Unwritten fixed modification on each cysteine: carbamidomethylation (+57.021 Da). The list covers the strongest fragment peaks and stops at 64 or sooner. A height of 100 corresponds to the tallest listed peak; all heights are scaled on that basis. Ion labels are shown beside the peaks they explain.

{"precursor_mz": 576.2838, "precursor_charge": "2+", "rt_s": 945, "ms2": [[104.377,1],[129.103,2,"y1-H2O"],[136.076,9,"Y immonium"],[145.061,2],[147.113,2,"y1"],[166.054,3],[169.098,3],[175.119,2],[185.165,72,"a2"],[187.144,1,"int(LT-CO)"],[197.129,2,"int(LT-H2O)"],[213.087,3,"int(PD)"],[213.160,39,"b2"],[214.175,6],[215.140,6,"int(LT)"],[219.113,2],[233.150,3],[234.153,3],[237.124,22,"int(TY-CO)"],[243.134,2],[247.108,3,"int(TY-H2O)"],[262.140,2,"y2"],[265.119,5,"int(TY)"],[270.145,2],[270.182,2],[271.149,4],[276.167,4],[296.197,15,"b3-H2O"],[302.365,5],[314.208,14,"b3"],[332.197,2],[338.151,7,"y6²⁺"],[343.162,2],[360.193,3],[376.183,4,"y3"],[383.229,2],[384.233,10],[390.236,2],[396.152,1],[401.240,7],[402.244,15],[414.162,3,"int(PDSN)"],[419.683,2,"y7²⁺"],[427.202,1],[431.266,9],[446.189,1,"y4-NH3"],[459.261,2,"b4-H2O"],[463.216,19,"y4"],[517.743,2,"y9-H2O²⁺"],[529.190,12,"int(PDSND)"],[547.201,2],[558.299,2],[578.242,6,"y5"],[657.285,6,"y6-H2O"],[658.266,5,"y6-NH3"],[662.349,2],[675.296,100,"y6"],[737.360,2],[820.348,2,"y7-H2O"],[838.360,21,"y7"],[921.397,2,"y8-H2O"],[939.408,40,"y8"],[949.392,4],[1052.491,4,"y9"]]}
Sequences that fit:
1) VLTYPDSNDK: high
Modifications: none; Elemental formula: C50H78N12O19; Explained intensity: 80%; Bond coverage: 9 of 9; Protein's organism: Legionella pneumophila; Observed mass: 1150.553 Da

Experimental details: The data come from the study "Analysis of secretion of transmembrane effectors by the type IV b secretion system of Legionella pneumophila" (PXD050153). organism=Legionella pneumophila. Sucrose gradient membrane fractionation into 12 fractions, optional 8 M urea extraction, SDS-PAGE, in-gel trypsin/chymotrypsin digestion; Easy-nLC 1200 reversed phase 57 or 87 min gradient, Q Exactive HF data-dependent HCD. Digestion: trypsin. Fragmentation method: HCD.